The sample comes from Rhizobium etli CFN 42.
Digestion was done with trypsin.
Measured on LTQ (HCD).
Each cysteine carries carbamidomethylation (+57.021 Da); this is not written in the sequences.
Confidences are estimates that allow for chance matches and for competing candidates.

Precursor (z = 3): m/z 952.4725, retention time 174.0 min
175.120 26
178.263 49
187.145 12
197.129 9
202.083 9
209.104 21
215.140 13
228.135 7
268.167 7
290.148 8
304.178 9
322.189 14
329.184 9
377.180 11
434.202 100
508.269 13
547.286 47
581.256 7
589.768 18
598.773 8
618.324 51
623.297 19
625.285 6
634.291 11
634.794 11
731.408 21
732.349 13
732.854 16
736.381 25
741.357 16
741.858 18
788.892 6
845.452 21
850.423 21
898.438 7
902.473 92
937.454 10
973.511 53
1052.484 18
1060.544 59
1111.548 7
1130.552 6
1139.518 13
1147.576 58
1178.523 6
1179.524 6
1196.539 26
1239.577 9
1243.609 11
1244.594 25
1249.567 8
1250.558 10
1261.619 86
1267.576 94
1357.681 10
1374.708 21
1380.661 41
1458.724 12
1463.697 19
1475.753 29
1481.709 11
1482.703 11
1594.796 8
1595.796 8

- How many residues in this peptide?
  Residues: 28.

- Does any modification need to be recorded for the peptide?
  No reportable modification.

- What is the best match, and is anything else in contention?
  HALWDLNSDSGAITLNSSAGNLAIGSDR
Confidence: confident
Not ruled out: none

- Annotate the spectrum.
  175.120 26 y1
178.263 49 unknown
187.145 12 IT-CO internal
197.129 9 IT-H2O internal
202.083 9 NS internal
209.104 21 b2
215.140 13 IT internal
228.135 7 LN internal
268.167 7 unknown
290.148 8 y2
304.178 9 b3-H2O
322.189 14 b3
329.184 9 TLN internal
377.180 11 y3
434.202 100 y4
508.269 13 b4
547.286 47 y5
581.256 7 unknown
589.768 18 b11-H2O²⁺
598.773 8 b11²⁺
618.324 51 y6
623.297 19 b5
625.285 6 b12-H2O²⁺
634.291 11 b12²⁺
634.794 11 b12²⁺ 13C
731.408 21 y7
732.349 13 b14-H2O²⁺
732.854 16 b14-H2O²⁺ 13C
736.381 25 b6
741.357 16 b14²⁺
741.858 18 b14²⁺ 13C
788.892 6 b15-H2O²⁺
845.452 21 y8
850.423 21 b7
898.438 7 b17²⁺
902.473 92 y9
937.454 10 b8
973.511 53 y10
1052.484 18 b9
1060.544 59 y11
1111.548 7 unknown
1130.552 6 y12-NH3
1139.518 13 b10
1147.576 58 y12
1178.523 6 b11-H2O
1179.524 6 b11-H2O 13C
1196.539 26 b11
1239.577 9 a12
1243.609 11 y13-H2O
1244.594 25 y13-NH3
1249.567 8 b12-H2O
1250.558 10 b12-NH3
1261.619 86 y13
1267.576 94 b12
1357.681 10 y14-NH3
1374.708 21 y14
1380.661 41 b13
1458.724 12 y15-NH3
1463.697 19 b14-H2O
1475.753 29 y15
1481.709 11 b14
1482.703 11 b14 13C
1594.796 8 b15
1595.796 8 b15 13C

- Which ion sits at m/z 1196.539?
  m/z 1196.539, ion b11, the first 11 residues (HALWDLNSDSG), charge 1+.

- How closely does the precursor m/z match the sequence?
  The calculated m/z comes out at 952.4688, for an error of +3.9 ppm.